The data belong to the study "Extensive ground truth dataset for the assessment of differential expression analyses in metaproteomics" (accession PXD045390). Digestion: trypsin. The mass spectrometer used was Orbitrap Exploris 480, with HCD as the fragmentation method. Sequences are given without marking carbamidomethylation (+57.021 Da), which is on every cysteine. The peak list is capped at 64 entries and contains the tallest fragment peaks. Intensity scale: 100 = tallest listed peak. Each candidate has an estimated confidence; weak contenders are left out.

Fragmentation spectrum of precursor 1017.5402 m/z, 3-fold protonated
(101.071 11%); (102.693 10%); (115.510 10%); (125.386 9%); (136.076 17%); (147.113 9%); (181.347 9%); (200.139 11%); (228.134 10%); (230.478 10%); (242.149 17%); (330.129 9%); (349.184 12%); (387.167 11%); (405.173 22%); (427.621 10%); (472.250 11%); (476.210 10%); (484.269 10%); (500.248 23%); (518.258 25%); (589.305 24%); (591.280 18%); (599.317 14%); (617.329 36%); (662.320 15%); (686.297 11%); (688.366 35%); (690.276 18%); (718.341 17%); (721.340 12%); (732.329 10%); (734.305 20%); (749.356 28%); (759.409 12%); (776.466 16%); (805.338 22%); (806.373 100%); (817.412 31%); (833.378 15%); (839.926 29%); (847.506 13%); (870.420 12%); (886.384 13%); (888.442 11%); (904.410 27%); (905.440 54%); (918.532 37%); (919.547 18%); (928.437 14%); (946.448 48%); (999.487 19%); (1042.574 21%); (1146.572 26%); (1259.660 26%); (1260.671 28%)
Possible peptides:
#1 APLPANLVAAPEDYGQALLQLVGSANQSSR (90%)
Modifications: none
Calculated monoisotopic mass: 3049.5833 Da
Bonds covered: 11 of 29
Measured neutral mass: 3049.599 Da
Order not shown by the fragments: A1-V8, P11-D13, Y14-L19, Q20-L21, N26-Q27, S28-R30
Labelled peaks: Q immonium = 101.071, Y immonium = 136.076, int(VAA) = 242.149, y3+ = 349.184, y5+ = 591.280, y6+ = 662.320, int(PEDYGQ) = 690.276, y7-NH3+ = 732.329, y7+ = 749.356, b8+ = 776.466, y8+ = 806.373, b9+ = 847.506, y9+ = 905.440, b10+ = 918.532, y11+ = 1146.572, b13+ = 1259.660, b13+ 13C = 1260.671